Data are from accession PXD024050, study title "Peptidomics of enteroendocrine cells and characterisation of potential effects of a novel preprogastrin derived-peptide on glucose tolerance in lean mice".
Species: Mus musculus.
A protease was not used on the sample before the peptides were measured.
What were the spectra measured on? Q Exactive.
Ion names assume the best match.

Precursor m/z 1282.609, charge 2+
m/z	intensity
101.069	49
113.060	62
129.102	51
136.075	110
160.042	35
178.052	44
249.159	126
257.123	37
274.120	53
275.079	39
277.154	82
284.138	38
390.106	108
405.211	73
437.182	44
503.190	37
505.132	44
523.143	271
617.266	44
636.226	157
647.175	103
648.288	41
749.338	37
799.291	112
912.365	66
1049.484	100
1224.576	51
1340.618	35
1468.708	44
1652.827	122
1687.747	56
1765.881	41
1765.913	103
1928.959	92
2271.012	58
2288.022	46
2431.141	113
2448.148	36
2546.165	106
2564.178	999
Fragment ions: {"523.143": "y5", "636.226": "y6", "799.291": "y7", "912.365": "y8", "1224.576": "y11", "1687.747": "y15", "2288.022": "y20", "277.154": "b2", "405.211": "b3", "648.288": "b5", "749.338": "b6", "1049.484": "b9", "1340.618": "b11", "1468.708": "b12", "1652.827": "b14", "1765.913": "b15", "1928.959": "b16", "2431.141": "b21", "505.132": "y5-H2O", "2271.012": "y20-NH3", "249.159": "a2", "2564.178": "parent", "257.123": "int. QQ", "274.120": "int. LC[Carbamidomethyl]", "275.079": "int. C[Carbamidomethyl]GG", "390.106": "int. C[Carbamidomethyl]GGD", "437.182": "int. YLC[Carbamidomethyl]", "136.075": "immonium Y"}
Sequences that fit:
  YIQQDTKGDYQKALLYLC[Carbamidomethyl]GGDD 99%
Modifications: carbamidomethylation on C18
Explained intensity: 83%
Cleavages seen: 13 of 21
Source protein: Annexin A2 (Anxa2, P07356)
Location: 318-339
Protein's organism: Mus musculus
Observed mass: 2563.203 Da
Order not shown by the fragments: Y1-I2, Q4-D5, G8-D9, Y10-Q11, A13-L14, C18-D21